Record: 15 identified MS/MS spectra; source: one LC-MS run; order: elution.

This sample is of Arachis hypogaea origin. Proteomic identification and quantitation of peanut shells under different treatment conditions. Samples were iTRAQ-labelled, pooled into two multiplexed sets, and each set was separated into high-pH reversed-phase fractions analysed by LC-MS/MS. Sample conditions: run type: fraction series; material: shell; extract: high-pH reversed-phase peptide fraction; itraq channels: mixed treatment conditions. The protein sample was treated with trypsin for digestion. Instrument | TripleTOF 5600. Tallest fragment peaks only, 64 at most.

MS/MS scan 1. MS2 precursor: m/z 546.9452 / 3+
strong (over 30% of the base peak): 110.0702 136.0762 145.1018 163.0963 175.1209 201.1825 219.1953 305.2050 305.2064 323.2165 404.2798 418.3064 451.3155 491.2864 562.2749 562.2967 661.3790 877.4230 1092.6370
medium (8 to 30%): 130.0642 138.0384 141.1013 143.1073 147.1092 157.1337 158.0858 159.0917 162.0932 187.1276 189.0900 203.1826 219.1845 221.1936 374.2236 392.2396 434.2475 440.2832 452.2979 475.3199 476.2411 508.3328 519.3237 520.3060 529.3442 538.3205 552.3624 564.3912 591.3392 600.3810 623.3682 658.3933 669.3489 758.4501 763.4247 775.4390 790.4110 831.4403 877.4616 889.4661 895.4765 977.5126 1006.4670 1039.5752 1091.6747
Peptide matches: {"(+304.21)-SQLESEVSAQTR": "good"}
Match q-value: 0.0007
Marked peaks: 175.1209 (y1); 392.2396 (b1); 520.3060 (b2); 562.2967 (y5); 790.4110 (y7); 831.4403 (b5-18); 877.4230 (y8); 1006.4670 (y9)

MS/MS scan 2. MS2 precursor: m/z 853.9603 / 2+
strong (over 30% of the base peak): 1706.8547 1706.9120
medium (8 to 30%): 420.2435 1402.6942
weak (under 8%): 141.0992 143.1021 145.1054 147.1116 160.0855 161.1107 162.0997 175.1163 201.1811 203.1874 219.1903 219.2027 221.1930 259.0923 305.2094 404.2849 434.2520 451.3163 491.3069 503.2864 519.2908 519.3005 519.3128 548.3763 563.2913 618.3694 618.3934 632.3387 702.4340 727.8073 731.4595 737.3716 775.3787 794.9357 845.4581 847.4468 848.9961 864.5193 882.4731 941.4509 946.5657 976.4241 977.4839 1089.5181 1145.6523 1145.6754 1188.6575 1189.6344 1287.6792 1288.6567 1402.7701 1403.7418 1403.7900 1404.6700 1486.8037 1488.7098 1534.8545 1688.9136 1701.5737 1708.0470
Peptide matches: {"(+304.21)-DVVISQEEGISAR": "good"}
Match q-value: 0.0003
Marked peaks: 175.1163 (y1); 305.2094 (whole tag); 420.2435 (b1); 491.3069 (a2); 503.2864 (y5); 519.3128 (b2); 618.3694 (b3); 632.3387 (y6); 731.4595 (b4); 845.4581 (parent-17^2); 946.5657 (b6); 1287.6792 (y12); 1706.9120 (parent)

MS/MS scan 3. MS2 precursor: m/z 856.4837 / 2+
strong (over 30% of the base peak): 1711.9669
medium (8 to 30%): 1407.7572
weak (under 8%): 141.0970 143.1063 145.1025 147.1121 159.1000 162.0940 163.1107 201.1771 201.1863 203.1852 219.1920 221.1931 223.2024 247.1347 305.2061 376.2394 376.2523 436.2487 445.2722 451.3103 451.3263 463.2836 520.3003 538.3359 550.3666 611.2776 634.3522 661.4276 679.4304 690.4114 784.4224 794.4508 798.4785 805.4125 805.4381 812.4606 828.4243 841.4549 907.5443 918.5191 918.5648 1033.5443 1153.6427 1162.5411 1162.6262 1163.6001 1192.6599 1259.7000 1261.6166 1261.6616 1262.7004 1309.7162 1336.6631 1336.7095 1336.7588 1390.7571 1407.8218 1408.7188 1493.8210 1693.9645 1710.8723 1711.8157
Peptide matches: {"(+304.21)-ASGGLDIDEVK(+304.21)": "firm"}
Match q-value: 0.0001
Marked peaks: 376.2523 (b1); 445.2722 (b2-18); 451.3103 (y1); 463.2836 (b2); 520.3003 (b3); 661.4276 (y3-18); 679.4304 (y3); 690.4114 (b5); 794.4508 (y4); 805.4381 (b6); 907.5443 (y5); 918.5191 (b7); 1033.5443 (b8); 1192.6599 (y8); 1261.6616 (b10); 1336.7095 (y10); 1711.9669 (parent)

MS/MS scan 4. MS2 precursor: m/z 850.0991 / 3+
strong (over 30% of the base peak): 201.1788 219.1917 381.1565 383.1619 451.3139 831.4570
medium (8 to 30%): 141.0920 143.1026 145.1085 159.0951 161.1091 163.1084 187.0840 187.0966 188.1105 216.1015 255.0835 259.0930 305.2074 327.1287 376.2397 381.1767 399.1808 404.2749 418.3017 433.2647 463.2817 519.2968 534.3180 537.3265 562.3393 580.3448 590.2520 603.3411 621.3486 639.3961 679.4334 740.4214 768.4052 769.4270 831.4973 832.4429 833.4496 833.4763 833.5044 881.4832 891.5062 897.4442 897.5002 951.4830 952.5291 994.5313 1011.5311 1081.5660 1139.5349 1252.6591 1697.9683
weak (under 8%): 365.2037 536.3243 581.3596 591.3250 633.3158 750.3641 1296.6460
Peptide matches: {"(+304.21)-ASASFENQLSQEASDVEK(+304.21)": "firm"}
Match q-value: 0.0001
Marked peaks: 451.3139 (y1); 463.2817 (b2); 534.3180 (b3); 562.3393 (y2-18); 603.3411 (b4-18); 621.3486 (b4); 679.4334 (y3); 740.4214 (a5); 768.4052 (b5); 881.4832 (y5); 897.4442 (b6); 952.5291 (y6); 1081.5660 (y7); 1252.6591 (b9); 1296.6460 (y9)

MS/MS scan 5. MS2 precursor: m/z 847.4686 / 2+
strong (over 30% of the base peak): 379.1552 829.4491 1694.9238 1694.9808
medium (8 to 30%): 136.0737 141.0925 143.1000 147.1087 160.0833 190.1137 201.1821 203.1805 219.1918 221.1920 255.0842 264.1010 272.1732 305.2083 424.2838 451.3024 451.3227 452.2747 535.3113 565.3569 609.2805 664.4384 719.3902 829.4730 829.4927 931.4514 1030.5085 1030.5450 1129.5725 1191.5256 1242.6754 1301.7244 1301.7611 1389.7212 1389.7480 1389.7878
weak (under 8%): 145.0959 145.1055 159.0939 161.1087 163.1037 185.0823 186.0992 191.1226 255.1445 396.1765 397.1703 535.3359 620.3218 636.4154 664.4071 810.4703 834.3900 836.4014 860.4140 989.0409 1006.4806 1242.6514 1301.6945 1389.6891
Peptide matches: {"(+304.21)-FLVVATGETAEPR": "good"}
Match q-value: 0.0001
Marked peaks: 255.1445 (y2-17); 272.1732 (y2); 424.2838 (a1); 452.2747 (b1); 565.3569 (b2); 664.4384 (b3); 860.4140 (y8); 931.4514 (y9); 1030.5085 (y10); 1129.5725 (y11); 1242.6754 (y12)

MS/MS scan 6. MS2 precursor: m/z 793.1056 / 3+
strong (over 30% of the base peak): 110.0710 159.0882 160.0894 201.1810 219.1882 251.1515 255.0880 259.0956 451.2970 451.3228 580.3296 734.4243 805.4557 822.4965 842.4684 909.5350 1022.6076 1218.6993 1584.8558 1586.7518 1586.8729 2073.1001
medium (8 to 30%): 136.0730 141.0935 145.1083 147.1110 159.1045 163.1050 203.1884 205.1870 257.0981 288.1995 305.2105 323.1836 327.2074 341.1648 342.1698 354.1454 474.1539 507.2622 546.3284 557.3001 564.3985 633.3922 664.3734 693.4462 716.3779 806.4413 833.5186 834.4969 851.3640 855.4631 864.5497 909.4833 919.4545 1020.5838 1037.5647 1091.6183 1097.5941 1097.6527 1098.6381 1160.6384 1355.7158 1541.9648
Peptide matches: {"(+304.21)-TLNTVWAQHLSEEIK(+304.21)": "firm"}
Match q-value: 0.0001
Marked peaks: 110.0710 (imm H); 451.3228 (y1); 564.3985 (y2); 580.3296 (y7^2); 633.3922 (b3); 693.4462 (y3); 734.4243 (b4); 805.4557 (y4-17); 822.4965 (y4); 833.5186 (b5); 909.5350 (y5); 1022.6076 (y6); 1218.6993 (b8); 1355.7158 (b9)

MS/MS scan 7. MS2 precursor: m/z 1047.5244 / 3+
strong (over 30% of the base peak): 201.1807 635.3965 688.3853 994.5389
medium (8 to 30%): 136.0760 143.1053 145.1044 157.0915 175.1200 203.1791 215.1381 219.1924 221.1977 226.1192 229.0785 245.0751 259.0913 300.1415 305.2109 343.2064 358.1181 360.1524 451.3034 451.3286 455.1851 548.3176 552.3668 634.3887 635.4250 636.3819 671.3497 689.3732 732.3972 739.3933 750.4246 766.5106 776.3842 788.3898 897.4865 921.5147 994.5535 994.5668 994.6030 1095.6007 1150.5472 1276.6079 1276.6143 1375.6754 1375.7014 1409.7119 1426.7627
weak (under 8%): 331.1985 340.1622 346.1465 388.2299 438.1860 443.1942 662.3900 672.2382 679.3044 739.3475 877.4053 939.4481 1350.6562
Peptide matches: {"(+42.01)-ADEPQNDMK(+304.21)EEVAEITPFDPSK(+304.21)": "good"}
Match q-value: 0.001
Marked peaks: 229.0785 (b2); 305.2109 (whole tag); 358.1181 (b3); 360.1524 (int. PFD); 455.1851 (b4); 635.3965 (y3); 679.3044 (b9-18^2); 750.4246 (y4); 897.4865 (y5); 994.5535 (y6); 1095.6007 (y7)

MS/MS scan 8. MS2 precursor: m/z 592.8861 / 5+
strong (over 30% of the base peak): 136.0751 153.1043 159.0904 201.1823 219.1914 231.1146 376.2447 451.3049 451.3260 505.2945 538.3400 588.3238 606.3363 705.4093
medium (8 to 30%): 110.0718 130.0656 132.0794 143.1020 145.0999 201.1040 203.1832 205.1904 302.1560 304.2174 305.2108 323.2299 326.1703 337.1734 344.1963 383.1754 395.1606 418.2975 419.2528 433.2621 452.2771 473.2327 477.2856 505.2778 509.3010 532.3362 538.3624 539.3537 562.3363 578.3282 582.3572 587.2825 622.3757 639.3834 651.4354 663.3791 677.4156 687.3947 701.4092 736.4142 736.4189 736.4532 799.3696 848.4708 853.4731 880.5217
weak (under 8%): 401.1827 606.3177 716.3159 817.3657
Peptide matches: {"(+304.21)-AETVFEGDGGGYYAWSSPMLSK(+304.21)": "good"}
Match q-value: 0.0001
Marked peaks: 136.0751 (imm Y); 159.0904 (imm W); 305.2108 (whole tag); 376.2447 (b1); 451.3260 (y1); 505.2945 (b2); 538.3400 (y2); 588.3238 (b3-18); 606.3363 (b3); 651.4354 (y3); 677.4156 (a4); 687.3947 (b4-18); 705.4093 (b4)

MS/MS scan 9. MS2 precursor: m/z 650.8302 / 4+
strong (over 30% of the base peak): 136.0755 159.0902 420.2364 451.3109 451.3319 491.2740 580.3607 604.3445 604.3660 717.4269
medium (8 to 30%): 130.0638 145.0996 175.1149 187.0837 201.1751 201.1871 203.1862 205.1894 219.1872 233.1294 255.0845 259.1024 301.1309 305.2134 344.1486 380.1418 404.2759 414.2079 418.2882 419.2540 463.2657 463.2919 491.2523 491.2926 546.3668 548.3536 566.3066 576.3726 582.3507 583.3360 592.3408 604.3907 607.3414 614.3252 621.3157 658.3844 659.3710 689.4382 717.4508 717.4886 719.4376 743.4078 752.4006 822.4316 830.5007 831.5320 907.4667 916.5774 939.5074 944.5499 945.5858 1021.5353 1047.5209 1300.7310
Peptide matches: {"(+304.21)-DALIINWNATYDYYEK(+304.21)": "good"}
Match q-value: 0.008
Marked peaks: 136.0755 (imm Y); 159.0902 (imm W); 305.2134 (whole tag); 380.1418 (int. TYD); 420.2364 (b1); 451.3109 (y1); 491.2740 (b2); 576.3726 (a3); 580.3607 (y2); 604.3660 (b3); 717.4508 (b4)

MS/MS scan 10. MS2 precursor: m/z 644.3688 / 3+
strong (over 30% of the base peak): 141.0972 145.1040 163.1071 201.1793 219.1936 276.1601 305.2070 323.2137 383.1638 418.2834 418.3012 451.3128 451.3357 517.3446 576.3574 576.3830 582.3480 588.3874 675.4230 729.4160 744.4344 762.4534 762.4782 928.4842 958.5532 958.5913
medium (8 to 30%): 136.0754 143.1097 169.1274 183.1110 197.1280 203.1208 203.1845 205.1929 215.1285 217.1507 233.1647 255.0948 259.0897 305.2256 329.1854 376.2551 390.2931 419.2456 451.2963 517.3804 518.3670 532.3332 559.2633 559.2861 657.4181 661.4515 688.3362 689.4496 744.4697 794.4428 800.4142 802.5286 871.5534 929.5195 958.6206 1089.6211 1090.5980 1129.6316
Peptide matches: {"(+304.21)-LVASSPVMLFMK(+304.21)": "firm"}
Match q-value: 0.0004
Marked peaks: 390.2931 (a1); 418.3012 (b1); 451.3128 (y1); 582.3480 (y2); 588.3874 (b3); 657.4181 (b4-18); 675.4230 (b4); 729.4160 (y3); 744.4697 (b5-18); 762.4782 (b5); 958.5913 (b7); 1089.6211 (b8)

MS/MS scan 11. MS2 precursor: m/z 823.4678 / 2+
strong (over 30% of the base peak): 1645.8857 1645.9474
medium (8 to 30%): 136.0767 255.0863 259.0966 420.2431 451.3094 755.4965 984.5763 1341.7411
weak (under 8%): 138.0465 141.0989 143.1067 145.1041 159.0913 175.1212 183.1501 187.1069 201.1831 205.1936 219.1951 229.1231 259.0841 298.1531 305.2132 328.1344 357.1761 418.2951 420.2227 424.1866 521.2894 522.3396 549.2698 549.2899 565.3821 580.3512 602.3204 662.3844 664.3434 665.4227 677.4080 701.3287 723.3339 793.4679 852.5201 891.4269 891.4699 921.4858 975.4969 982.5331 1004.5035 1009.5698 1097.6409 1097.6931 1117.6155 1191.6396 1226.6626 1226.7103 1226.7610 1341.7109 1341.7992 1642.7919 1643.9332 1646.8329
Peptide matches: {"(+304.21)-DEIGGDLLQLIR": "good"}
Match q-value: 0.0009
Marked peaks: 175.1212 (y1); 305.2132 (whole tag); 420.2431 (b1); 521.2894 (a2); 549.2899 (b2); 852.5201 (y7-18); 891.4269 (b6); 984.5763 (y9); 1004.5035 (b7); 1117.6155 (b8); 1226.7103 (y11); 1341.7109 (b10-17); 1645.9474 (parent)

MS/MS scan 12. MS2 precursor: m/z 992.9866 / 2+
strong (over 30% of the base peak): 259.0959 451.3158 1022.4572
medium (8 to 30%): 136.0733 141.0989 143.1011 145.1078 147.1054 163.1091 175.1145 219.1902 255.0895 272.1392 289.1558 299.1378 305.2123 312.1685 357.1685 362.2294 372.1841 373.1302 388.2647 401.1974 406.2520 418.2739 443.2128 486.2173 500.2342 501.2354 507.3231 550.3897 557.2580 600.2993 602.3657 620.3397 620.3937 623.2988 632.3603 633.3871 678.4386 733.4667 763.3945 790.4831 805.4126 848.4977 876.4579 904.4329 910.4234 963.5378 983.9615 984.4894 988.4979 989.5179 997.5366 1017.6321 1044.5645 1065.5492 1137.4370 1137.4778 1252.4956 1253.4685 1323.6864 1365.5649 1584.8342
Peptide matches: {"(+304.21)-TTLLDDFMYYENR": "good"}
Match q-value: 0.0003
Marked peaks: 136.0733 (imm Y); 272.1392 (y2-17); 305.2123 (whole tag); 620.3937 (b3); 733.4667 (b4); 848.4977 (b5); 963.5378 (b6); 983.9615 (parent-18^2); 984.4894 (parent-17^2); 1022.4572 (y7); 1137.4778 (y8); 1252.4956 (y9); 1365.5649 (y10)

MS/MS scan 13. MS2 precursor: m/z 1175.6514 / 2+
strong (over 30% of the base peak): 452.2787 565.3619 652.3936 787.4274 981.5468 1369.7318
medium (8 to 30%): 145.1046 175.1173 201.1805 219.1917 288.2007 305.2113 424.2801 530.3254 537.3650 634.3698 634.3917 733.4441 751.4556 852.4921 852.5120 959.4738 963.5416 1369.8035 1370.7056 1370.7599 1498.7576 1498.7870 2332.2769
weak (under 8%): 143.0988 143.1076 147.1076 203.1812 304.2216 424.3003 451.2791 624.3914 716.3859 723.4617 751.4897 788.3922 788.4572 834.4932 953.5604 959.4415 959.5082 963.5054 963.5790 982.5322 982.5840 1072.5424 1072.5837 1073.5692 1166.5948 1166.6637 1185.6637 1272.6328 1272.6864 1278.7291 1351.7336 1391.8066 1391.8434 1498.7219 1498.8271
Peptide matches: {"(+304.21)-FLSVTEPSLLGDAGELEIR": "firm"}
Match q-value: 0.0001
Marked peaks: 175.1173 (y1); 288.2007 (y2); 305.2113 (whole tag); 424.2801 (a1); 452.2787 (b1); 530.3254 (y4); 537.3650 (a2); 565.3619 (b2); 624.3914 (a3); 634.3917 (b3-18); 652.3936 (b3); 716.3859 (y6); 723.4617 (a4); 733.4441 (b4-18); 751.4556 (b4); 787.4274 (y7); 834.4932 (b5-18); 852.5120 (b5); 953.5604 (a6); 959.4738 (y9); 963.5416 (b6-18); 981.5468 (b6); 1072.5837 (y10); 1185.6637 (y11); 1272.6864 (y12); 1278.7291 (b9); 1351.7336 (y13-18); 1369.7318 (y13); 1391.8066 (b10); 1498.7870 (y14)

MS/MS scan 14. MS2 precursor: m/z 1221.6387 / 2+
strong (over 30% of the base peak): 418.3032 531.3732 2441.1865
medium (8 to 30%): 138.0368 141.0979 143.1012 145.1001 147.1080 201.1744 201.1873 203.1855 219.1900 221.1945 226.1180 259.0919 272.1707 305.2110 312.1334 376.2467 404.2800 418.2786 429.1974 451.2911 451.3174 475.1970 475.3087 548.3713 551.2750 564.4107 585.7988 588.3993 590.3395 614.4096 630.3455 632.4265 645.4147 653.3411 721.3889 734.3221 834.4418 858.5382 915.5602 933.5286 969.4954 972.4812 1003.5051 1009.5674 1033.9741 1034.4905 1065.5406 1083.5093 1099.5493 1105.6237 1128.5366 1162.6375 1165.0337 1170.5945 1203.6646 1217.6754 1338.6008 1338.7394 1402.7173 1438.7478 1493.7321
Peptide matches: {"(+304.21)-AVDMLVGDIYGGMDYSK(+304.21)": "good"}
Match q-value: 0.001
Marked peaks: 305.2110 (whole tag); 376.2467 (b1); 451.3174 (y1); 475.3087 (b2); 590.3395 (b3); 721.3889 (b4); 933.5286 (b6); 1438.7478 (b11)

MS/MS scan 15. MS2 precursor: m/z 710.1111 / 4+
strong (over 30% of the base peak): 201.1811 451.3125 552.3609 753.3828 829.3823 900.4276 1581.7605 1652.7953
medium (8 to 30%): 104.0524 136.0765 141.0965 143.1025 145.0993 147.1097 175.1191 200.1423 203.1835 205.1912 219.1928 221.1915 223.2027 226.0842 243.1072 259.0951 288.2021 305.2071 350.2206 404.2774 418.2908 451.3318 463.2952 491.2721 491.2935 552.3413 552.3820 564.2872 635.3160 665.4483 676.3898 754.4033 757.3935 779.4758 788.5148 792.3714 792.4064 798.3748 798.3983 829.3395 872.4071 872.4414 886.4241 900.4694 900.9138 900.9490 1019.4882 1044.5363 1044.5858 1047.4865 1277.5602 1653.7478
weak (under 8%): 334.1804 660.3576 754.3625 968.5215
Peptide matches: {"(+304.21)-WFDPLRESMDAFMQNITK(+304.21)": "good"}
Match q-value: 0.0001
Marked peaks: 104.0524 (imm M); 451.3125 (y1); 463.2952 (a1); 491.2935 (b1); 552.3609 (y2); 665.4483 (y3); 753.3828 (b3); 779.4758 (y4); 900.4276 (b12^2); 1581.7605 (b10); 1652.7953 (b11)